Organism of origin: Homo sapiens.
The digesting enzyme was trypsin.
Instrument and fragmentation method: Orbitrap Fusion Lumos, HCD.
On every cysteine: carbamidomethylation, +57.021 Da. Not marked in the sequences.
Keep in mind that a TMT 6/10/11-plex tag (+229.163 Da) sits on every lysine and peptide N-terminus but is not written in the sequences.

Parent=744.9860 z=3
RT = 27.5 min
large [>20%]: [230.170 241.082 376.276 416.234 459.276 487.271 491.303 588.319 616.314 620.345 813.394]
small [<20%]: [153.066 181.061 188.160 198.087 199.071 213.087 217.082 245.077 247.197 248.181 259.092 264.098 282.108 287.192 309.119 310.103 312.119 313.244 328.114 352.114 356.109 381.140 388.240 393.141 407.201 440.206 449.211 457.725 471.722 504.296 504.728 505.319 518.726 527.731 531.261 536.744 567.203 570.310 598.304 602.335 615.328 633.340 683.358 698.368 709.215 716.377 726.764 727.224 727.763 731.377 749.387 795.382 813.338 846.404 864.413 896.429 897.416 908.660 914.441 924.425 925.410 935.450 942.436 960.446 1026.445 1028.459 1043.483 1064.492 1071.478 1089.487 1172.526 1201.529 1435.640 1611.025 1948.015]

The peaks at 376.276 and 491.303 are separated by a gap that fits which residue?
Here the gap is 115.027, a match for aspartate (D) with its residue mass of 115.027.

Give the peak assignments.
y1 +K at 376.276, y2 +D at 491.303, y3 +E at 620.345, y4 +E at 749.387, y5 +D at 864.413, y6 +A at 935.450, y7 +E at 1064.492, b1 +G at 287.192, b2 +E at 416.234, b3 +A at 487.271, b4 +E at 616.314, y3-H2O at 602.335, y4-H2O at 731.377, y5-H2O at 846.404, b4-H2O at 598.304, b6-H3PO4 at 813.394, b7-H3PO4 at 942.436, b8-H3PO4 at 1071.478, a2 at 388.240, a3 at 459.276, a4 at 588.319, int(DE-CO) at 217.082, int(EE-H2O) at 241.082, int(DE) at 245.077, int(EE) at 259.092, whole tag at 230.170

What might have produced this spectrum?
GEAEQS(ph)EEEADEEDK (confident)